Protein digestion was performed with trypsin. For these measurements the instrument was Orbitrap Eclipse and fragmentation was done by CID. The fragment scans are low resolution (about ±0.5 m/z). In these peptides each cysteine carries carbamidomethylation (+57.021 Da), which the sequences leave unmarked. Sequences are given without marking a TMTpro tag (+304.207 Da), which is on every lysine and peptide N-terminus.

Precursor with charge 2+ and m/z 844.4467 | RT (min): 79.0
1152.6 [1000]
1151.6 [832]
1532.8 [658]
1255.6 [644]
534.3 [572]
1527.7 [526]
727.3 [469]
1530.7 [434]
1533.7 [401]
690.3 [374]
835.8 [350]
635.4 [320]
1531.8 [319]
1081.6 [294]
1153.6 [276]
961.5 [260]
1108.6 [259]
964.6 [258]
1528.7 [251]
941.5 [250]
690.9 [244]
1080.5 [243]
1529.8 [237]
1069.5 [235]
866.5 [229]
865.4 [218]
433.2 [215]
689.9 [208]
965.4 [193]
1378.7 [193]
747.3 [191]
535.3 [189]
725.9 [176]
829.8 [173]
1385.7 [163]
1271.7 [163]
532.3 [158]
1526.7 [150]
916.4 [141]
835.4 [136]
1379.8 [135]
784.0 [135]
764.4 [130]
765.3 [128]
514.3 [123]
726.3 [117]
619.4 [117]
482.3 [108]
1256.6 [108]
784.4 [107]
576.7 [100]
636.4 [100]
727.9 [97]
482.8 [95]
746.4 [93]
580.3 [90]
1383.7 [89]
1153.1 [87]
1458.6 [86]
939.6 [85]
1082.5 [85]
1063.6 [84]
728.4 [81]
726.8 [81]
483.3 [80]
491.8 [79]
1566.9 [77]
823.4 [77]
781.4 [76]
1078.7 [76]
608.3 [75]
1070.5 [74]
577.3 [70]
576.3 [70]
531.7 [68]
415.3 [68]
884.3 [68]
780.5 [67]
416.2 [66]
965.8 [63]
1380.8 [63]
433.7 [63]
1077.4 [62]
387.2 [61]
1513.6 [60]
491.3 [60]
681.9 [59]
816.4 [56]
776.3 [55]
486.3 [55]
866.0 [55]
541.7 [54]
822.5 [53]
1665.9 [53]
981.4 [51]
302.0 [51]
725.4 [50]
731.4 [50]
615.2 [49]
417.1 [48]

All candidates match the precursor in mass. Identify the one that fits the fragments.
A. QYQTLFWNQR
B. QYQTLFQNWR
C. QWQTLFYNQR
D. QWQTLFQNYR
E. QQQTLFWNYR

Pick C, QWQTLFYNQR.

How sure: 99%
Peak assignments: 433.2 (b1); 580.3 (y4); 619.4 (b2); 727.3 (y5); 747.3 (b3); 823.4 (y6-17); 835.8 (p-18^2+); 941.5 (y7); 961.5 (b5); 1069.5 (y8); 1070.5 (y8 13C); 1108.6 (b6); 1255.6 (y9); 1256.6 (y9 13C); 1271.7 (b7); 1385.7 (b8); 1513.6 (b9)